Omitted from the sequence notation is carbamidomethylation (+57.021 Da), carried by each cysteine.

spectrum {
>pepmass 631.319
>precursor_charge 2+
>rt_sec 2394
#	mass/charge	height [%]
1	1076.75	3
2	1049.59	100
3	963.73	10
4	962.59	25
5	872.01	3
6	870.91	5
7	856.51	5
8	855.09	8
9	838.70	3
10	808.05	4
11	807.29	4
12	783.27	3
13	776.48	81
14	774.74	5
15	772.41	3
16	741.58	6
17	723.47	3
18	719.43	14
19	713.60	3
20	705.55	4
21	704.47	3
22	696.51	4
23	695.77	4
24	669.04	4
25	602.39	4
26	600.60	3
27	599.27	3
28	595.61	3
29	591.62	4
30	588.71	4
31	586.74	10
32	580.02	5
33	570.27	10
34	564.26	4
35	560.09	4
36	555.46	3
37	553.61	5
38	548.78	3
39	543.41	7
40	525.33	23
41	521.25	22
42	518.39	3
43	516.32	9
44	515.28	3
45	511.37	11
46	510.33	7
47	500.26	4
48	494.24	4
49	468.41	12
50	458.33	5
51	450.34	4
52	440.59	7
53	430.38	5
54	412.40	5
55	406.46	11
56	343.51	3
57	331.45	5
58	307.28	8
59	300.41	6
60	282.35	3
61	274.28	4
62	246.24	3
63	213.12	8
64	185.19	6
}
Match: VISWGVVDVCK [very high, 99%]
Mods: only the fixed ones; Chemical formula: C57H92N14O16S; Cleavages seen: 7 of 10; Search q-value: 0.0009; Protein: Complement factor B (CFB, P00751); Protein positions: 716-726; Taxon: Homo sapiens; Measured neutral mass: 1260.623 Da; Residues whose order the peaks leave open: V1-I2, C10-K11
Assignments: y9 = 1049.59, y7 = 776.48, y8 = 962.59, y9++ or b5-H2O = 525.33, y4 = 521.25, y6 = 719.43, b4-H2O = 468.41, y3 = 406.46, y8 M+1 = 963.73, y9-H2O++ = 516.32, y2 = 307.28, b5 = 543.41, a2 = 185.19, b7 = 741.58, b3 = 300.41, a4 = 458.33, b8 = 856.51, y5-H2O = 602.39, b7-H2O = 723.47, b3-H2O = 282.35

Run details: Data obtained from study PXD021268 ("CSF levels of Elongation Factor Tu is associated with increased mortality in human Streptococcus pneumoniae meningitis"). Sampled organism(s): Homo sapiens. Recorded for this sample: material: cerebrospinal fluid; clinical group: pneumococcal meningitis; time: hospital admission, before antibiotics. enzyme=trypsin. Mass spectrometer: LTQ Orbitrap. Fragmentation method: CID. Fragment masses are of low resolution, good to about 0.5 m/z.